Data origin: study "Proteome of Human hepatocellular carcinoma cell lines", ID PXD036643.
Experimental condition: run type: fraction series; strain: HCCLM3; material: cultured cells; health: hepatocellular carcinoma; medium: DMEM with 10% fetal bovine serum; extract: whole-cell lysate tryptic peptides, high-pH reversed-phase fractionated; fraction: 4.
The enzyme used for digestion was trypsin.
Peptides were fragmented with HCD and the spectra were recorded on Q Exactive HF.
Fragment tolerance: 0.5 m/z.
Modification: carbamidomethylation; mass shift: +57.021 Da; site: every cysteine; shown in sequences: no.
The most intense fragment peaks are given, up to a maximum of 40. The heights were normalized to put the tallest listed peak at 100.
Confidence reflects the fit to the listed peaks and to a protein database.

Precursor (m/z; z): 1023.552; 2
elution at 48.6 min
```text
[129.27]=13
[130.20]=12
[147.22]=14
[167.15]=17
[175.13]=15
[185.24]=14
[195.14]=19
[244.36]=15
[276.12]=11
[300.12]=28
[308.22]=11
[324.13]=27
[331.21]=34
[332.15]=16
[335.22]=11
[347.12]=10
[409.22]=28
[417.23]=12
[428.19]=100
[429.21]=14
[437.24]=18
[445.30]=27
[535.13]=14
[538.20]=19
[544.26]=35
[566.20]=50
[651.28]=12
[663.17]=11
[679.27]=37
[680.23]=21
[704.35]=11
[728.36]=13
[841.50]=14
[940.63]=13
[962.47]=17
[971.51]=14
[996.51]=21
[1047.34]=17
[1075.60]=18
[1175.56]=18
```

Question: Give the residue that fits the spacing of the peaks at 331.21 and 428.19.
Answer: The peaks are 96.98 apart, matching proline (P) with residue mass 97.05.

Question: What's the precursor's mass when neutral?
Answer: In daltons, 2045.089, from (m/z − 1.00728) × 2.

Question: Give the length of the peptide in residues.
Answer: 19 amino acid residues.

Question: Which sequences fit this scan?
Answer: LEGHELPADLPPHLVPPSK (confidence 0.99)

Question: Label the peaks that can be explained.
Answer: y1 = 147.22, b3 = 300.12, y3 = 331.21, a4 = 409.22, y4 = 428.19, y4 isotope = 429.21, b4 = 437.24, a5 = 538.20, b5 = 566.20, a6 = 651.28, b6 = 679.27, b6 isotope = 680.23, b9 = 962.47, y9 = 971.51, b10 = 1075.60

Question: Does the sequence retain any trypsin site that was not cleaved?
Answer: None.

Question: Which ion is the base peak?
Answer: Peak m/z 428.19 -> y4: the last 4 residues (PPSK), charge 1+.

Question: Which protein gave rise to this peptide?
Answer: EH domain-containing protein 1 (EHD1, Q9H4M9), residues 512 to 530.

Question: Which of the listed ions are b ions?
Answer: b3, b4, b5, b6, b9 and b10.